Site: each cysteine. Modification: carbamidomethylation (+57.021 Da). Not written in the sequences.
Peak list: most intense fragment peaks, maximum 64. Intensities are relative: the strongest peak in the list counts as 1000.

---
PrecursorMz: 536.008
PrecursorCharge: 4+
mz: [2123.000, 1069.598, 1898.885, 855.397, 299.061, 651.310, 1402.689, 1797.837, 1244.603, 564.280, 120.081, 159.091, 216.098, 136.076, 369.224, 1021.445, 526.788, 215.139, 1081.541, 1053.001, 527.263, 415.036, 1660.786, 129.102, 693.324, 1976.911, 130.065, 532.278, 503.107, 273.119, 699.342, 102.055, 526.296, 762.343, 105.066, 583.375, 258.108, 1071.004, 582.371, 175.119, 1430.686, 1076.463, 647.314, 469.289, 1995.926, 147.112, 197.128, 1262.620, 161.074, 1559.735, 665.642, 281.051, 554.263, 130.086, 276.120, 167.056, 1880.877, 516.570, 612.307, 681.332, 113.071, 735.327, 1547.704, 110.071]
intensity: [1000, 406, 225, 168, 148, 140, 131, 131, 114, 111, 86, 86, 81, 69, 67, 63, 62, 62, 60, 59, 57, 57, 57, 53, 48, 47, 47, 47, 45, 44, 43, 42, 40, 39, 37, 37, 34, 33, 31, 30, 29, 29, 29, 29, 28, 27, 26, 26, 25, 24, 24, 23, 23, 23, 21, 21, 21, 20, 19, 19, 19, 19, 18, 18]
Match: ELTHIYRGEYWECKEK
Reliability: secure, 99%
Formula: C96H141N25O29S
Backbone bonds with an ion: 8 of 15
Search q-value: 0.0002
Protein: Oxysterol-binding protein 1 (OSBP, P22059)
Measured neutral mass: 2140.003 Da
Residues whose order the peaks leave open: E1-L2, Y6-Y10, C13-E15
Ions assigned: 147.112 y1, 564.280 y4, 693.324 y5, 1547.704 y11, 516.570 y11³⁺, 1660.786 y12, 554.263 y12³⁺, 1797.837 y13, 1898.885 y14, 1262.620 b10, 665.642 b15³⁺, 129.102 y1-H2O, 130.086 y1-NH3, 1880.877 y14-H2O, 1081.541 b9-H2O, 1244.603 b10-H2O, 1430.686 b11-H2O, 1559.735 b12-H2O, 1976.911 b15-H2O, 102.055 a1, 215.139 a2, 1071.004 p²⁺, 110.071 Imm-H, 136.076 Imm-Y, 159.091 Imm-W

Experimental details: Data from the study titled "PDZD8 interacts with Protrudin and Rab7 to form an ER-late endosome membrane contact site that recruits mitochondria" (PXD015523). The analysed material came from Homo sapiens. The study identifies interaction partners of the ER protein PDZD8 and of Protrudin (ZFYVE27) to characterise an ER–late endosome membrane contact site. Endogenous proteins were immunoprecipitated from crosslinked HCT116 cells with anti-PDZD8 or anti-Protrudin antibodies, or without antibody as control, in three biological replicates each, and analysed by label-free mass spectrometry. The digesting enzyme was trypsin. Measured on Q Exactive Plus. Fragment peaks have been charge-reduced to 1+ wherever their charge could be determined.